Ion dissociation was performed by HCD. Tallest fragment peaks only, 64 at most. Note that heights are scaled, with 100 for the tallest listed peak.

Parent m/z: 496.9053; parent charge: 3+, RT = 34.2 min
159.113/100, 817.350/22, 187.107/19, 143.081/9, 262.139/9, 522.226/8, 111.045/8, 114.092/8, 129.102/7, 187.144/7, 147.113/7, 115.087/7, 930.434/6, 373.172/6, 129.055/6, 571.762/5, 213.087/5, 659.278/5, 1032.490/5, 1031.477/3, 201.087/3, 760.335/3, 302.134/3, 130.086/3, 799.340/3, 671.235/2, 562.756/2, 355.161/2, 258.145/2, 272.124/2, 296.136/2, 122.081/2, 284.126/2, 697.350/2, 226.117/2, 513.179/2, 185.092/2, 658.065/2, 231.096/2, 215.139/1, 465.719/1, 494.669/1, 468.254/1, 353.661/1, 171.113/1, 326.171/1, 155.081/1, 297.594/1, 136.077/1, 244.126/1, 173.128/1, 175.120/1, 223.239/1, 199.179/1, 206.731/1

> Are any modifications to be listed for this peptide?
None to report.

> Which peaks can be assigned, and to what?
147.113 → y1
262.139 → y2
522.226 → y4
659.278 → y5
760.335 → y6
817.350 → y7
930.434 → y8
465.719 → y8++
1031.477 → y9
187.107 → b2
258.145 → b3
129.102 → y1-H2O
130.086 → y1-NH3
244.126 → y2-H2O
373.172 → y3-H2O
799.340 → y7-H2O
571.762 → y10-H2O++
159.113 → a2
115.087 → internal AA-CO
143.081 → internal AA
171.113 → internal VA
187.144 → internal TL-CO
201.087 → internal AE
213.087 → internal ET-H2O
215.139 → internal TL
231.096 → internal ET
272.124 → internal AAE
284.126 → internal AET-H2O
296.136 → internal GTH
302.134 → internal AET
513.179 → internal HMED

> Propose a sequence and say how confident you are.
SVAAETLGTHMEDK, almost certain

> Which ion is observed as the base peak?
mz=159.113; ion=a2; description=the first 2 residues (SV), charge 1+, minus CO

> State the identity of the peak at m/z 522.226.
m/z 522.226 corresponds to y4, i.e. the last 4 residues (MEDK), charge 1+.